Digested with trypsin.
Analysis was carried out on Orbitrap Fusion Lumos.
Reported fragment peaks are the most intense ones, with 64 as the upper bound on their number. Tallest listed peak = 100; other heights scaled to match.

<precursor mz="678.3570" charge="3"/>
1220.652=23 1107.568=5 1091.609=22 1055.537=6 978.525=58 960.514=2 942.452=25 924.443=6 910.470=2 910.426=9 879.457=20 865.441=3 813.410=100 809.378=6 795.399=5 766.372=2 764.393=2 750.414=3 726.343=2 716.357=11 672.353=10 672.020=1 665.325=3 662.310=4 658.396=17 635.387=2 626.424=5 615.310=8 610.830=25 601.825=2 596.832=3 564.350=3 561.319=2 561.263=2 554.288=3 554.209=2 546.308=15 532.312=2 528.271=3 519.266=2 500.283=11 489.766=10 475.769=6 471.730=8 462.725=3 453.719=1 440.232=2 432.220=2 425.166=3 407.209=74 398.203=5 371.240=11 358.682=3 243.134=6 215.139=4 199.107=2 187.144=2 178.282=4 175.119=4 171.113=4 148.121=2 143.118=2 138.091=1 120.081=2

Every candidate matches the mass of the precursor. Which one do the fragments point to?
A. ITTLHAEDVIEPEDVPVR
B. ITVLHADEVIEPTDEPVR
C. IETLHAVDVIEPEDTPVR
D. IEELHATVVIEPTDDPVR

B - ITVLHADEVIEPTDEPVR. Per candidate, the matched b and y ions number 3 for A, 24 for B, 19 for C and 3 for D.

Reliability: 0.99
Interpreted peaks: 175.12 y1+ | 371.24 y3+ | 500.28 y4+ | 615.31 y5+ | 716.36 y6+ | 358.68 y6++ | 813.41 y7+ | 407.21 y7++ | 942.45 y8+ | 471.73 y8++ | 1055.54 y9+ | 528.27 y9++ | 215.14 b2+ | 564.35 b5+ | 635.39 b6+ | 750.41 b7+ | 879.46 b8+ | 440.23 b8++ | 978.53 b9+ | 489.77 b9++ | 1091.61 b10+ | 546.31 b10++ | 1220.65 b11+ | 610.83 b11++ | 795.40 y7-H2O+ | 398.20 y7-H2O++ | 924.44 y8-H2O+ | 462.73 y8-H2O++ | 519.27 y9-H2O++ | 960.51 b9-H2O+ | 601.83 b11-H2O++ | 187.14 a2+ | 672.35 p-H2O+++ | 171.11 internal PT-CO | 199.11 internal PT | 243.13 internal IE